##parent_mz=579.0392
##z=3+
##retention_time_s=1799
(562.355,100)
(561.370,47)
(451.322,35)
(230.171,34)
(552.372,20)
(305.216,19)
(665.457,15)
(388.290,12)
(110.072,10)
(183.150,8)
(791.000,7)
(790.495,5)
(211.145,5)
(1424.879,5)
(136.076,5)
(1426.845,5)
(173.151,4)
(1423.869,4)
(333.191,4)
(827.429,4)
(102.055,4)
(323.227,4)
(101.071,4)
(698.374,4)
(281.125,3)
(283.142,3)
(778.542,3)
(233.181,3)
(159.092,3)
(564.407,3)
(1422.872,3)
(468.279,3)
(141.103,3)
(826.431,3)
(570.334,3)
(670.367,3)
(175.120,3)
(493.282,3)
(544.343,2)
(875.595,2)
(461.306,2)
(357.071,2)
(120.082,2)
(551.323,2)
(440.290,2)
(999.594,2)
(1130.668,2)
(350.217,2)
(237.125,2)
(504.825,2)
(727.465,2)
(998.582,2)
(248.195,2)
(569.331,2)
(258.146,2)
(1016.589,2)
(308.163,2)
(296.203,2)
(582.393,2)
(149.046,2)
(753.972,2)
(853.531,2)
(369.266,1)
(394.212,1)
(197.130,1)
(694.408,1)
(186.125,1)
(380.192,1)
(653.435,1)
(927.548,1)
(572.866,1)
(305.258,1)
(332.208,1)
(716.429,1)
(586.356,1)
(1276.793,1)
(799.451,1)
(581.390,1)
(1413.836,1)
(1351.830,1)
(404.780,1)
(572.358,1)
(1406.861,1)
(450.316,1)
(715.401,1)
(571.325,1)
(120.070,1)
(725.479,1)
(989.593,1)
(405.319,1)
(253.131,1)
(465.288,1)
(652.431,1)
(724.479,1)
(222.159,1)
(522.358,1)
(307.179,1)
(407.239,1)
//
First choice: (+304.21)-K(+304.21)AAEYLK(+304.21)
How sure: probable
PTMs: a TMTpro tag on the N-terminus, a TMTpro tag on K1 and a TMTpro tag on K7; Molecular formula: C62[13C]21H138N12[15N]6O20; Mass error: +5.5 ppm; Share of listed intensity explained: 16%; Neutral mass: 1734.096 Da
Interpreted peaks: 102.055 (immonium E); 136.076 (immonium Y); 305.216 (intact tag); 369.266 (b(1)^2); 404.780 (b(2)^2); 440.290 (b(3)^2); 451.322 (y(1)); 504.825 (b(4)^2); 564.407 (y(2)); 586.356 (b(5)^2); 727.465 (y(3)); 927.548 (y(5)); 998.582 (y(6)); 999.594 (y(6) isotope)

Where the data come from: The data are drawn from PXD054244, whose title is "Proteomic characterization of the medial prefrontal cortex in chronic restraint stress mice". Origin (species): Mus musculus. Sample conditions: material: medial prefrontal cortex. Digestion: trypsin. Measurements were performed with Orbitrap Fusion Lumos as the instrument.